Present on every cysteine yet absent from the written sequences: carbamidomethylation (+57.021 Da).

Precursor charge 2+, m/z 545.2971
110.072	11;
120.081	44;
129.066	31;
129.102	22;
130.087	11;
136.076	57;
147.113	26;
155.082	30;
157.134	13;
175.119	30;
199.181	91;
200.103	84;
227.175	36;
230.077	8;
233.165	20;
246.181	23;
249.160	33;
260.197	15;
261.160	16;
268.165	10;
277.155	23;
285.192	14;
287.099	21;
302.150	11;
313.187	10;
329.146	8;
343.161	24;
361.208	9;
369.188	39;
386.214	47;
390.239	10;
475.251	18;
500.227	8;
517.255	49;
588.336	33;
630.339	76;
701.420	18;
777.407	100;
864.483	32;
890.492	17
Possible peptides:
1. GAALFLMPNR (0.99)
Mods: none; Chemical formula: C49H80N14O12S; Calculated monoisotopic mass: 1088.5801 Da; Explained intensity: 50%; Cleavages seen: 7 of 9; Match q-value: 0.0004; From protein: Eukaryotic peptide chain release factor GTP-binding subunit ERF3A isoform X1 (LOC118264000, A0A2H1VE87); Residues: 472-481; Organism: Spodoptera frugiperda; Observed mass: 1088.580 Da; Order not shown by the fragments: G1-A2, P8-N9
Annotated peaks:
| m/z | ion |
|---|---|
| 777.407 | y6 |
| 200.103 | b3 |
| 630.339 | y5 |
| 517.255 | y4 |
| 386.214 | y3 |
| 120.081 | imm(F) |
| 369.188 | y3-NH3 |
| 129.066 | b2 |
| 175.119 | y1 |
| 233.165 | int. LF-CO |
| 890.492 | y7 |
| 261.160 | int. LF |
| 285.192 | a4 |
| 313.187 | b4 |
| 500.227 | y4-NH3 |

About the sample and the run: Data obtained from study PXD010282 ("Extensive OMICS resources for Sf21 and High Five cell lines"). Species listed for the study: Spodoptera frugiperda and Trichoplusia ni. The sample: strain: Sf21; material: cells; extract: tryptic peptides, high pH reversed-phase prefractionated; method: MaxQuant Andromeda peak list, HCD FTMS. Enzyme used for proteolysis: trypsin. Note that fragments of known charge are reported as if singly charged.